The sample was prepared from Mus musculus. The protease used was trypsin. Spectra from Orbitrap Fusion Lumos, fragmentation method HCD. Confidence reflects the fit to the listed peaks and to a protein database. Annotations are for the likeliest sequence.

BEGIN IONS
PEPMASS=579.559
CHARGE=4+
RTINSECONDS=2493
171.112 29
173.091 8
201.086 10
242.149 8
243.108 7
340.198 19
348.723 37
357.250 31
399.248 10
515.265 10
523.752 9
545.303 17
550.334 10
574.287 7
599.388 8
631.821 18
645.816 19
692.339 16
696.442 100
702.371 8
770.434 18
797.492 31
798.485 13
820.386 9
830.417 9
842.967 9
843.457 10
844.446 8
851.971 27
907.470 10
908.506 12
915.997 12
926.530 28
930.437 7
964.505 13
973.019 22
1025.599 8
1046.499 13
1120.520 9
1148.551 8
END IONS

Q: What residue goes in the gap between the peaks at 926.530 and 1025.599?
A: The interval measures 99.069 and matches valine (V), residue mass 99.068.

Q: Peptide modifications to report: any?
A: Yes. Modification(s): a diglycine remnant of ubiquitin on K17.

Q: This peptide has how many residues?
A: Residue count: 20.

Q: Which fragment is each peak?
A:
m/z 357.250: y3 +PIK
m/z 599.388: y4 +K[GG]
m/z 696.442: y5 +P
m/z 348.723: y5²⁺
m/z 797.492: y6 +T
m/z 399.248: y6²⁺
m/z 926.530: y7 +E
m/z 1025.599: y8 +V
m/z 770.434: y13²⁺
m/z 851.971: y14²⁺ +Y
m/z 915.997: y15²⁺ +Q
m/z 973.019: y16²⁺ +N
m/z 171.112: b2 +VA
m/z 242.149: b3 +A
m/z 1046.499: b10
m/z 523.752: b10²⁺
m/z 645.816: b12²⁺ +PF
m/z 842.967: y14-H2O²⁺
m/z 843.457: y14-NH3²⁺
m/z 964.505: y16-NH3²⁺
m/z 173.091: int. AE-CO
m/z 201.086: int. AE
m/z 243.108: int. NQ
m/z 340.198: int. PK[GG]
m/z 550.334: int. PK[GG]PI
m/z 574.287: int. PFVET

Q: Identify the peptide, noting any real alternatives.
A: VAAENQYGRGPFVETPK[GG]PIK, probability 99%

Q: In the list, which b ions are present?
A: b2, b3, b10 and b12.

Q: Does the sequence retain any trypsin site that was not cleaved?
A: Total missed: 1 (after R9).